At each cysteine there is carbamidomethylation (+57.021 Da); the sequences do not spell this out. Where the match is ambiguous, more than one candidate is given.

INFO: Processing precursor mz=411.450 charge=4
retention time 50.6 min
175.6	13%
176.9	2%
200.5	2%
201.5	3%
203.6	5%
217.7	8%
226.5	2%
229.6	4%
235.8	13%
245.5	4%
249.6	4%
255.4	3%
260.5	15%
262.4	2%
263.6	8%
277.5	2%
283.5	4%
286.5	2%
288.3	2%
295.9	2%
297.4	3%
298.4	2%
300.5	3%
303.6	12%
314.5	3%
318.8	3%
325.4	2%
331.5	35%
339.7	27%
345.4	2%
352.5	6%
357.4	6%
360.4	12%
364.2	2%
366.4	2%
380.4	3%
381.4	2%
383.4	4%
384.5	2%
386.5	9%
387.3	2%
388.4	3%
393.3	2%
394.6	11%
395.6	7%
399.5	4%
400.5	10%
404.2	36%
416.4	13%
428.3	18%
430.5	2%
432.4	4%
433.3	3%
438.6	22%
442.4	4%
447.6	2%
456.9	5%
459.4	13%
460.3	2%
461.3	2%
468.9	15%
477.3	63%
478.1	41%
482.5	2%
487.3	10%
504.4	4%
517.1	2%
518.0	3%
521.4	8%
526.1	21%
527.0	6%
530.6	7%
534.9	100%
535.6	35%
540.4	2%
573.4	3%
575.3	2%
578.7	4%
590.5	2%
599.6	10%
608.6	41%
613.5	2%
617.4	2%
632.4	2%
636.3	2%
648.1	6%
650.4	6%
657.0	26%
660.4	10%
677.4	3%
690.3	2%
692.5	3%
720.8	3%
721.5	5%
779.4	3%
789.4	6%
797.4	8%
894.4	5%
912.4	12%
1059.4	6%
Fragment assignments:
- 260.5: b3
- 331.5: y2
- 339.7: y5 2+
- 404.2: y6 2+
- 428.3: b5
- 438.6: y10 3+
- 459.4: y3
- 460.3: y3 13C
- 477.3: y7 2+
- 526.1: y8-H2O 2+
- 534.9: y8 2+
- 590.5: y4
- 599.6: y9-H2O 2+
- 608.6: y9 2+
- 657.0: b12 2+ or y10 2+
Assignment: MAGAPFDFESMKRR
Match probability: 0.95
Calculated monoisotopic mass: 1641.7756 Da | Matched intensity: 48% | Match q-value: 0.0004 | Source protein: Rab GDP dissociation inhibitor (GDI1, A0A6J0TM46) | Protein positions: 424-437 | Taxon: Pogona vitticeps | Measured neutral mass: 1641.771 Da | Residues whose order the peaks leave open: M1-G3

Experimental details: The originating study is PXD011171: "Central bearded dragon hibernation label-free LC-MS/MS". The origin of the sample is Pogona vitticeps. Protease for the digest: trypsin. Instrument for these spectra: Orbitrap Fusion Lumos. MS2 resolution: low (0.5 m/z tolerance).